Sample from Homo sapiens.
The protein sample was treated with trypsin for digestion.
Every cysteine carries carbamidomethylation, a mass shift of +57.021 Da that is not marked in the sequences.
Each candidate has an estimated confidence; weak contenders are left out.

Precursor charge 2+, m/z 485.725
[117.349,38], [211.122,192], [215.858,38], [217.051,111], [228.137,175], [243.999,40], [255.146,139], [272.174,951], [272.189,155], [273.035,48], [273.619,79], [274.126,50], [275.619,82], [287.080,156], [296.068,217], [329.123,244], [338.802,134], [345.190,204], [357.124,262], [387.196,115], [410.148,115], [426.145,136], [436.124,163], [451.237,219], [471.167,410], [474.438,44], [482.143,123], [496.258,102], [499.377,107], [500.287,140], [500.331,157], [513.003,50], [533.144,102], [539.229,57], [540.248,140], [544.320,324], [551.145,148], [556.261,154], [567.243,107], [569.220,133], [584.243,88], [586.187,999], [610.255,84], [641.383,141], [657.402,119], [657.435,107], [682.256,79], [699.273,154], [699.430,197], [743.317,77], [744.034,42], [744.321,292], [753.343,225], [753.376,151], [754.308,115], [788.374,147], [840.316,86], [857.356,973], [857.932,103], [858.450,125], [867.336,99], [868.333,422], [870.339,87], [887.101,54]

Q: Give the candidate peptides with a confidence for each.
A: LNY[Phospho]LDPR
Probability: 0.99

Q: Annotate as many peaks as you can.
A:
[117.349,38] unknown, [211.122,192] unknown, [215.858,38] unknown, [217.051,111] unknown, [228.137,175] b2, [243.999,40] unknown, [255.146,139] y2-17, [272.174,951] y2, [272.189,155] unknown, [273.035,48] unknown, [273.619,79] unknown, [274.126,50] unknown, [275.619,82] unknown, [287.080,156] unknown, [296.068,217] unknown, [329.123,244] unknown, [338.802,134] unknown, [345.190,204] unknown, [357.124,262] unknown, [387.196,115] y3, [410.148,115] unknown, [426.145,136] unknown, [436.124,163] unknown, [451.237,219] unknown, [471.167,410] b3, [474.438,44] unknown, [482.143,123] unknown, [496.258,102] unknown, [499.377,107] unknown, [500.287,140] y4, [500.331,157] unknown, [513.003,50] unknown, [533.144,102] unknown, [539.229,57] unknown, [540.248,140] unknown, [544.320,324] unknown, [551.145,148] unknown, [556.261,154] unknown, [567.243,107] unknown, [569.220,133] unknown, [584.243,88] b4, [586.187,999] unknown, [610.255,84] unknown, [641.383,141] unknown, [657.402,119] unknown, [657.435,107] unknown, [682.256,79] b5-17, [699.273,154] b5, [699.430,197] unknown, [743.317,77] y5, [744.034,42] unknown, [744.321,292] unknown, [753.343,225] unknown, [753.376,151] unknown, [754.308,115] unknown, [788.374,147] unknown, [840.316,86] y6-17, [857.356,973] y6, [857.932,103] unknown, [858.450,125] unknown, [867.336,99] unknown, [868.333,422] unknown, [870.339,87] unknown, [887.101,54] unknown

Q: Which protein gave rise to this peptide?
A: DNA topoisomerase I, mitochondrial (TOP1MT, Q969P6), residues 557 to 563 (shared; other genes: 1).

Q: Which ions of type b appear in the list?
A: b2, b3, b4 and b5.